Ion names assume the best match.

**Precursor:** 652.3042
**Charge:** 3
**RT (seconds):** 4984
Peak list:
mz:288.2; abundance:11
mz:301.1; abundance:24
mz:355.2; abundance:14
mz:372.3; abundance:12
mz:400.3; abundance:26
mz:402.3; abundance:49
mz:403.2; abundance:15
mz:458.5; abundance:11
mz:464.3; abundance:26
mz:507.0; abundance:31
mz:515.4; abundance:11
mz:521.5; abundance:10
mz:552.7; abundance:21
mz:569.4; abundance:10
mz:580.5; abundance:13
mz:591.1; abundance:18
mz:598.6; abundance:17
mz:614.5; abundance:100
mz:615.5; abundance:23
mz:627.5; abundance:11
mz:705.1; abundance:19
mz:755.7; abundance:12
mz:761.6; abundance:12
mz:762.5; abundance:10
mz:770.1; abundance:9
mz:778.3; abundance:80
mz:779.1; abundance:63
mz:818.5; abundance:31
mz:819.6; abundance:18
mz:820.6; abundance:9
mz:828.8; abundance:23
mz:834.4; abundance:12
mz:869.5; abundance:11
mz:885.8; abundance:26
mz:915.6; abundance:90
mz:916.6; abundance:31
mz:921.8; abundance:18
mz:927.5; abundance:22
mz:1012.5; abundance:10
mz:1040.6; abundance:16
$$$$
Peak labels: 288.2 y2+ +IR, 402.3 y3+ +N, 614.5 y5+ +PD, 761.6 y6+ +F, 818.5 y7+ +G, 915.6 y8+ +P, 458.5 y8++, 705.1 y12++, 778.3 y13++ +F, 885.8 y15++ +DV, 301.1 b4+, 400.3 b5+ +V, 927.5 b9+, 464.3 b9++, 1040.6 b10+ +L, 569.4 b11++ +P, 834.4 b16++, 372.3 a5+, 403.2 y3+ M+1, 615.5 y5+ M+1, 819.6 y7+ M+1, 916.6 y8+ M+1
Rank 1: GGADVFVENLPGFPDNIR and a calcium ion in place of two protons (+37.947 Da), position not fixed by the fragments (90%)

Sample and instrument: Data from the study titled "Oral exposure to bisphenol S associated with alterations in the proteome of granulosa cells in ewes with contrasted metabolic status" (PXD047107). The sample derives from Ovis aries. Experimental condition: strain: Ile-de-France; material: granulosa cells from preovulatory follicles; fraction: gel band 3. The digestion used trypsin. Acquired on LTQ Orbitrap Velos. Fragment masses are of low resolution, good to about 0.5 m/z.